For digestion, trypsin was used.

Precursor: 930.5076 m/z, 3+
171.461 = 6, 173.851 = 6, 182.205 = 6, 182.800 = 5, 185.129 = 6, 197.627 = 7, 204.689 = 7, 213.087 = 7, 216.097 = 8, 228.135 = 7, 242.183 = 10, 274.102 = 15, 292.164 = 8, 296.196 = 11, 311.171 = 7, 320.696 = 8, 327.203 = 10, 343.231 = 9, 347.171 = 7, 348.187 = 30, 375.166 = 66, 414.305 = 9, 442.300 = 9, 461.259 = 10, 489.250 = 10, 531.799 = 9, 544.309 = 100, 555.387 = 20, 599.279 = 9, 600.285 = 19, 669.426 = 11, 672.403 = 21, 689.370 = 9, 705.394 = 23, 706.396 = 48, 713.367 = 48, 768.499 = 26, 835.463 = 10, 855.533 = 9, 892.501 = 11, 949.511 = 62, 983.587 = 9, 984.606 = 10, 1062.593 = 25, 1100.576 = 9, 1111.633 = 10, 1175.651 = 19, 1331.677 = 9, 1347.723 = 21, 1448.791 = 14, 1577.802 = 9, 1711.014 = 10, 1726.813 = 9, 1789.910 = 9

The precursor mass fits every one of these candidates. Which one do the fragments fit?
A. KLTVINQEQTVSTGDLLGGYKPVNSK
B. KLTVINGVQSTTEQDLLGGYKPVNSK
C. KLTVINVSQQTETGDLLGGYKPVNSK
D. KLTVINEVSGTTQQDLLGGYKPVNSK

KLTVINVSQQTETGDLLGGYKPVNSK (C). b and y ion matches: 15 for A, 13 for B, 20 for C and 13 for D.

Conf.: 99%
Assignments: y5 (544.309); y9 (949.511); y3 (348.187); b7 (768.499); y10 (1062.593); y6 (672.403); y13 (1347.723); b5 (555.387); internal TGD (274.102); y14 (1448.791); b6 (669.426); y8 (892.501); b10 (1111.633); internal VIN (327.203); b2 (242.183); y7 (835.463); b9 (983.587); a4 (414.305); b8 (855.533); y17-NH3 (1789.910); b3 (343.231); b4 (442.300); y15 (1577.802); y10 2+ (531.799); internal SQ (216.097); internal YK (292.164); internal IN (228.135); internal PVN (311.171)